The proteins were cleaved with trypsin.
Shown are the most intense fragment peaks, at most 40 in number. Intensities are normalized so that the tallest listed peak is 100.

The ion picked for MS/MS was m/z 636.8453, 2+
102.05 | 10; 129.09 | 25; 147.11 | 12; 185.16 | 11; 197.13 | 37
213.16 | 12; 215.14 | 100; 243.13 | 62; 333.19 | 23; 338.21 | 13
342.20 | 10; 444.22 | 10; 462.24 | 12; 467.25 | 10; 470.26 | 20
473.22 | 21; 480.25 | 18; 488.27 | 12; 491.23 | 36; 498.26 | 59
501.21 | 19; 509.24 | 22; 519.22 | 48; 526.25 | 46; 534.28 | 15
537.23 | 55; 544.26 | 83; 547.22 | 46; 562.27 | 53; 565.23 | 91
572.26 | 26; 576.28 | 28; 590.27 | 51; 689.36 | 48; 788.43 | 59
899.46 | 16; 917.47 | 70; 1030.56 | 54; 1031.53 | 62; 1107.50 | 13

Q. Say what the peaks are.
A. 147.11 = y1 +K, 333.19 = y2 +W, 462.24 = y3 +E, 576.28 = y4 +N, 689.36 = y5 +L, 788.43 = y6 +V, 917.47 = y7 +E, 1030.56 = y8 +I, 243.13 = b2 +EI, 444.22 = y3-H2O, 899.46 = y7-H2O, 338.21 = b3-H2O, 467.25 = b4-H2O, 102.05 = a1, 215.14 = a2, 342.20 = IEV internal

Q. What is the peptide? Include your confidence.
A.
#1 EIIEVLNEWK - secure, 99%

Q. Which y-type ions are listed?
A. y1, y2, y3, y4, y5, y6, y7 and y8.

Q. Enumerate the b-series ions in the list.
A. b2.

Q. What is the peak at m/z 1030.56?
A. Peak m/z 1030.56 -> y8: the last 8 residues (IEVLNEWK), charge 1+.